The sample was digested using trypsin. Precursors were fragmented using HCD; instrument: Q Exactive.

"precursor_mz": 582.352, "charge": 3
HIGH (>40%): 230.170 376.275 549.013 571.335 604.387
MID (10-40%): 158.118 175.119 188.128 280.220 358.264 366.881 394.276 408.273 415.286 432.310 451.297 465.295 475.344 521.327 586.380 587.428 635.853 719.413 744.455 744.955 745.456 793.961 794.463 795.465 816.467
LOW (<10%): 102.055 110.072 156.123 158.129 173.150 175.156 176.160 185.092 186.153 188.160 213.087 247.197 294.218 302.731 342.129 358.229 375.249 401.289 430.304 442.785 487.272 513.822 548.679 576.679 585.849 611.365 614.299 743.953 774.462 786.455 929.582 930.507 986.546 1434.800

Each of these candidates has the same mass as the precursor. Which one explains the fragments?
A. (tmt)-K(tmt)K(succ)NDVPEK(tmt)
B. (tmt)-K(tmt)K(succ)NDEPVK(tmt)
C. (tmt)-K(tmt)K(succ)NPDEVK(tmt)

Candidate C: (tmt)-K(tmt)K(succ)NPDEVK(tmt). Number of matched b and y ions: 8 for A, 10 for B and 14 for C.

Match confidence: 90%
Ion assignments:
y1	376.275
y2	475.344
y3	604.387
y4	719.413
y5	816.467
y6	930.507
b1	587.428
b1++	294.218
b2++	408.273
b3	929.582
b3++	465.295
b4++	513.822
b5++	571.335
b6++	635.853
y1-H2O	358.264
y3-H2O	586.380
precursor-NH3+++	576.679
int. PDE	342.129
imm(E)	102.055
tag ion	230.170